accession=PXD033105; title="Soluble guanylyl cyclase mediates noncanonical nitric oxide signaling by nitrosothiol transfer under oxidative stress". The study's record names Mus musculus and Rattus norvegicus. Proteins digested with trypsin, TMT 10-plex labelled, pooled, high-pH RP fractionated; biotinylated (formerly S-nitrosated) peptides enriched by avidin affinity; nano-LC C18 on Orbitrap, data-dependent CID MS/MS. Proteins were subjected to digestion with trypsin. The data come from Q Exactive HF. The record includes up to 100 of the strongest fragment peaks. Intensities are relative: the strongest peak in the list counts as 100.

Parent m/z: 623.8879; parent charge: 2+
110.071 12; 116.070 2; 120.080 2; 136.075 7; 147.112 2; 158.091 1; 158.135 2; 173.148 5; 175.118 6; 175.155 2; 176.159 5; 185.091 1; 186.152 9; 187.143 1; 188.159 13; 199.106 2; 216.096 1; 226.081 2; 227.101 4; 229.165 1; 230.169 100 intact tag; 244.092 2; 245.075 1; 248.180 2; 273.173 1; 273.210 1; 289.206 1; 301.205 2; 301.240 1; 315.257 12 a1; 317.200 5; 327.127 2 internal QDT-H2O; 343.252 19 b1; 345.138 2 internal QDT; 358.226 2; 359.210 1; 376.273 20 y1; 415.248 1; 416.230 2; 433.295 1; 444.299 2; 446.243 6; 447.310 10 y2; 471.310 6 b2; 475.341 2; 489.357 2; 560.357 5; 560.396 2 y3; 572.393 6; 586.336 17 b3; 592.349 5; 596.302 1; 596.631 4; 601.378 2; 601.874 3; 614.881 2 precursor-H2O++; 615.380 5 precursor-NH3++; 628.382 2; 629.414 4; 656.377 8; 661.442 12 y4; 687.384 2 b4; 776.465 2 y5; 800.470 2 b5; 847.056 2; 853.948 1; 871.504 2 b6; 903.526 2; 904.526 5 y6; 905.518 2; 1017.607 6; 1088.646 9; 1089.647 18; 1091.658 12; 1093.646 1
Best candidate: [TMT6plex]-LQDTIAK[TMT6plex]
Certainty: 99%
Also possible: none close
Mods: a TMT 6/10/11-plex tag on the N-terminus and a TMT 6/10/11-plex tag on K7 | Formula: C50[13C]8H101N11[15N]2O16 | Explained intensity: 51% | Cleavages seen: 6 of 6 | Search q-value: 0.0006 | Neutral mass: 1245.761 Da | Residues whose order the peaks leave open: none